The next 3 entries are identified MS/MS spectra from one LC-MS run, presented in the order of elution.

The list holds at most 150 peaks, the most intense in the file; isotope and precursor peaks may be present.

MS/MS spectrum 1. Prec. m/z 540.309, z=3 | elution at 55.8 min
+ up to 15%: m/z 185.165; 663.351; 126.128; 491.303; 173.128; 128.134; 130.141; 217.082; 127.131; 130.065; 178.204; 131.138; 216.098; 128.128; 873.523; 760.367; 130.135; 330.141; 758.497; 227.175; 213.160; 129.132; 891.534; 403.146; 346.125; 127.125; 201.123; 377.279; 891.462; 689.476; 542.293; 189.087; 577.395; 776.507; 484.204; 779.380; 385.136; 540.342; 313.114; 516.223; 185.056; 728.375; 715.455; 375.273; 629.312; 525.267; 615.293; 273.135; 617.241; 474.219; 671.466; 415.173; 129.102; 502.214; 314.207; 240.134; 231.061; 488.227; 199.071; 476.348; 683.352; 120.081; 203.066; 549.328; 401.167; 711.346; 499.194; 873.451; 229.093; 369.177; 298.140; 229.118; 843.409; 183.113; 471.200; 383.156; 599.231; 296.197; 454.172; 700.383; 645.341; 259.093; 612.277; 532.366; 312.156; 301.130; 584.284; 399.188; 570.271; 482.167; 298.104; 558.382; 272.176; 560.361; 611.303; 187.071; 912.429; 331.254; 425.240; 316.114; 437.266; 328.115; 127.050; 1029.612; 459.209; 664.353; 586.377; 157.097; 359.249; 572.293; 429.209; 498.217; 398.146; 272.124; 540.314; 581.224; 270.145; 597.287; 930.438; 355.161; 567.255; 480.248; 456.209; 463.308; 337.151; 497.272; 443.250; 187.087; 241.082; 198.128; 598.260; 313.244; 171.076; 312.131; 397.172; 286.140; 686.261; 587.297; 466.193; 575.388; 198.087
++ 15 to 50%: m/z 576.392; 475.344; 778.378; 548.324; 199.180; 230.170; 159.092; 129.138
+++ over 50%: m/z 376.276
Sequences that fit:
1. LISEEGVDSLTVK(tmt) - high
Share of listed intensity explained: 61%
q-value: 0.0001
Order taken from the database: none
Peak identities:
- reporter, 126.13
- reporter, 127.13
- reporter, 127.13
- reporter, 128.13
- reporter, 128.13
- internal GV-CO, 129.10
- reporter, 129.13
- reporter, 129.14
- reporter, 130.14
- reporter, 130.14
- reporter, 131.14
- internal GV, 157.10
- internal IS-CO, 173.13
- internal IS-H2O, 183.11
- internal DS-H2O, 185.06
- internal EG, 187.07
- internal SE-CO, 189.09
- internal SE-H2O, 199.07
- a_2, 199.18
- internal IS, 201.12
- internal DS, 203.07
- internal SE, 217.08
- b_2, 227.18
- cleaved tag, 230.17
- internal EE-H2O, 241.08
- internal EE, 259.09
- internal GVD, 272.12
- internal EGV, 286.14
- b_3-H2O, 296.20
- internal EEG-H2O, 298.10
- b_3, 314.21
- internal EEG, 316.11
- internal SEE-H2O, 328.12
- internal SEE, 346.13
- y_1-NH3, 359.25
- y_1, 376.28
- y_1 isotope, 377.28
- internal EGVD, 401.17
- internal SEEG, 403.15
- b_4-H2O, 425.24
- y_6-H2O 2+, 437.27
- b_4, 443.25
- internal ISEE, 459.21
- y_2, 475.34
- y_2 isotope, 476.35
- y_3-H2O, 558.38
- b_5, 572.29
- y_3, 576.39
- y_3 isotope, 577.40
- b_6-H2O, 611.30
- b_6, 629.31
- y_4-H2O, 671.47
- y_4, 689.48
- a_7, 700.38
- b_7, 728.38
- y_5-H2O, 758.50
- y_5, 776.51
- b_8, 843.41
- y_6-H2O, 873.52
- y_6, 891.53
- b_9-H2O, 912.43
- b_9, 930.44
- y_8-H2O, 1029.61

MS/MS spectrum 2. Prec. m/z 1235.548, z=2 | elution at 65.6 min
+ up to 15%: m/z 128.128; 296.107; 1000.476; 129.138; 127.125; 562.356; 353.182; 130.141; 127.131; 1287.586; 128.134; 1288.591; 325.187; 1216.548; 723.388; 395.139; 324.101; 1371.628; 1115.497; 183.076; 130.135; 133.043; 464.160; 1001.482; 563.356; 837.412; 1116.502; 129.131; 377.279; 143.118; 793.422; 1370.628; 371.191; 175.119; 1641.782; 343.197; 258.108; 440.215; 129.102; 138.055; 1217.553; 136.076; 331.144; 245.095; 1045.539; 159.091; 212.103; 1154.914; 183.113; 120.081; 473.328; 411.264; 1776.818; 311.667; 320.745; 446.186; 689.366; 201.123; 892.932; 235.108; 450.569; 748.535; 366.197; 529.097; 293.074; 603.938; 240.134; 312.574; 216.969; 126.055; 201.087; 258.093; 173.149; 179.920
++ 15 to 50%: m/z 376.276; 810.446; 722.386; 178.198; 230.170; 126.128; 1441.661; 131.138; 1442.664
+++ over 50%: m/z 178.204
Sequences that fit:
1. EAGIC(cam)YASIAM(ox)ATDYDC(cam)WK(tmt) - high
Share of listed intensity explained: 57%
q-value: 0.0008
Order taken from the database: E1-A2, C5-Y6, A7-M11
Peak identities:
- reporter, 126.13
- reporter, 127.13
- reporter, 127.13
- reporter, 128.13
- reporter, 128.13
- reporter, 129.13
- reporter, 129.14
- reporter, 130.14
- reporter, 130.14
- reporter, 131.14
- imm. C(cam), 133.04
- imm. Y, 136.08
- imm. W, 159.09
- b_2-H2O, 183.08
- b_2, 201.09
- cleaved tag, 230.17
- b_3, 258.11
- internal GIC(cam), 331.14
- a_4, 343.20
- b_4-H2O, 353.18
- b_4, 371.19
- y_1, 376.28
- y_1 isotope, 377.28
- internal C(cam)YA, 395.14
- y_2, 562.36
- y_2 isotope, 563.36
- y_3, 722.39
- y_3 isotope, 723.39
- y_4, 837.41
- y_5, 1000.48
- y_5 isotope, 1001.48
- y_6, 1115.50
- y_6 isotope, 1116.50
- y_7, 1216.55
- y_7 isotope, 1217.55
- y_8, 1287.59
- y_8 isotope, 1288.59
- y_9-CH4SO, 1370.63
- y_9-CH4SO isotope, 1371.63
- y_10-CH4SO, 1441.66
- y_10-CH4SO isotope, 1442.66
- y_12-CH4SO, 1641.78
- y_13, 1776.82

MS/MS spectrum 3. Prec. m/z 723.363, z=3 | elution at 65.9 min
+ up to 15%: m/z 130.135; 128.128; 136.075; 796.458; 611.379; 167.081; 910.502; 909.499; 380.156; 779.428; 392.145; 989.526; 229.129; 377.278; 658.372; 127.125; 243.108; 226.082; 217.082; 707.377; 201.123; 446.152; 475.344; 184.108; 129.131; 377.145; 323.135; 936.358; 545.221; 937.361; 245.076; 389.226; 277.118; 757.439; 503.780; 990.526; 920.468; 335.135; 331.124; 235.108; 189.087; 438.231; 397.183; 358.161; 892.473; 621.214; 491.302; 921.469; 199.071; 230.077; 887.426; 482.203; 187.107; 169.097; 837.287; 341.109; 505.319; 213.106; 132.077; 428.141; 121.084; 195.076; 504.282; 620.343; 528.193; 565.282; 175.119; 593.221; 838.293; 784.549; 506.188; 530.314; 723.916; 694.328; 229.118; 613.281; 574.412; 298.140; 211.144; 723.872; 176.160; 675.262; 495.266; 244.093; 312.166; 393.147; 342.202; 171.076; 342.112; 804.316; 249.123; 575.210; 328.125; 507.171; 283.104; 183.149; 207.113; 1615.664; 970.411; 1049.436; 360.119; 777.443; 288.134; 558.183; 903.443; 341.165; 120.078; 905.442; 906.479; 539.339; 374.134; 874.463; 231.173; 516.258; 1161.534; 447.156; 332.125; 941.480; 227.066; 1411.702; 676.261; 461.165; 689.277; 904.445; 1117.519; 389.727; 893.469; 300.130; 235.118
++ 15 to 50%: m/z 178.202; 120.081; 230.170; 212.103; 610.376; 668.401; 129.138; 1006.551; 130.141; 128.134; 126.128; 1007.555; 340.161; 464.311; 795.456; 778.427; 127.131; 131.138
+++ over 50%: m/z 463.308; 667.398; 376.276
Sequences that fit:
1. VSENDFEDLLPNQGFSK(tmt) - high
Share of listed intensity explained: 77%
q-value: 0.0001
Order taken from the database: V1-S2, E3-D5, F6-D8
Peak identities:
- imm. F, 120.08
- imm. F isotope, 121.08
- reporter, 126.13
- reporter, 127.13
- reporter, 127.13
- reporter, 128.13
- reporter, 128.13
- reporter, 129.13
- reporter, 129.14
- reporter, 130.14
- reporter, 130.14
- reporter, 131.14
- b_2-H2O, 169.10
- internal LP-CO, 183.15
- internal PN-CO, 184.11
- b_2, 187.11
- internal SE-CO, 189.09
- internal SE-H2O, 199.07
- internal DL-CO, 201.12
- internal FS-CO, 207.11
- internal LP, 211.14
- internal PN, 212.10
- internal PN isotope, 213.11
- internal SE, 217.08
- internal EN-H2O, 226.08
- internal ED-H2O, 227.07
- internal DL, 229.12
- internal ND, 230.08
- cleaved tag, 230.17
- cleaved tag isotope, 231.17
- internal FS, 235.11
- internal NQ, 243.11
- internal EN, 244.09
- internal ED, 245.08
- internal FE-CO, 249.12
- internal FE, 277.12
- b_3-H2O, 298.14
- internal NQG, 300.13
- internal SEN, 331.12
- internal SEN isotope, 332.13
- internal PNQ, 340.16
- internal PNQ isotope, 341.17
- internal DLL, 342.20
- internal EDL, 358.16
- internal DFE-H2O, 374.13
- y_1, 376.28
- internal NDF, 377.15
- y_1 isotope, 377.28
- y_5-H2O 2+, 389.23
- y_5-H2O 2+ isotope, 389.73
- internal DFE, 392.15
- internal DFE isotope, 393.15
- internal PNQG, 397.18
- internal SEND, 446.15
- internal SEND isotope, 447.16
- y_2, 463.31
- y_2 isotope, 464.31
- y_7-NH3 2+, 495.27
- y_7 2+, 503.78
- y_7 2+ isotope, 504.28
- internal ENDF, 506.19
- internal DFED, 507.17
- b_5-NH3, 528.19
- b_5, 545.22
- y_3, 610.38
- y_3 isotope, 611.38
- y_4, 667.40
- y_4 isotope, 668.40
- b_6-NH3, 675.26
- b_6-NH3 isotope, 676.26
- y_5-H2O, 777.44
- y_5-NH3, 778.43
- y_5-NH3 isotope, 779.43
- y_5, 795.46
- y_5 isotope, 796.46
- y_6-NH3, 892.47
- y_6-NH3 isotope, 893.47
- y_6, 909.50
- y_6 isotope, 910.50
- b_8, 936.36
- b_8 isotope, 937.36
- y_7-NH3, 989.53
- y_7-NH3 isotope, 990.53
- y_7, 1006.55
- y_7 isotope, 1007.56
- b_9, 1049.44

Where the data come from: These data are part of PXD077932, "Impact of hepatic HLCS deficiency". The sample analysed here came from Mus musculus. Recorded for this sample: run type: fraction series; material: liver; genotype: Hlcs floxed; time: 24 h fasted; tmt mix: eGFP-injected control and iCre-injected Hlcs liver knockout; fraction: 17. Protein cleavage by trypsin. Spectra were recorded on Orbitrap Fusion Lumos using HCD fragmentation.